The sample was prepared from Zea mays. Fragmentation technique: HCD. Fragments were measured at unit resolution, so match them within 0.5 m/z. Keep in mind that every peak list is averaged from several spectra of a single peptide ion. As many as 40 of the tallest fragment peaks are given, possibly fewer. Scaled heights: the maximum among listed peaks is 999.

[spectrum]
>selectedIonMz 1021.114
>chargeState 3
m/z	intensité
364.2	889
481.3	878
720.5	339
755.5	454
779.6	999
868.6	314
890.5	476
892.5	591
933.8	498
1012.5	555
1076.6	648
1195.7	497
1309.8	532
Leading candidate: DFTFDELSHC[+57.0215]THDFNDSTLIGQGGYGK, probability 90%
Theoretical neutral mass: 3060.3196 Da
Bonds covered: 8 of 26
Peaks accounted for: 364.2: b3+, 481.3: y5+, 755.5: b6+, 779.6: y8+, 868.6: b7+, 892.5: y9+, 933.8: b15++ or y25+++, 1076.6: b18-H2O++, 1195.7: y12+, 1309.8: y13+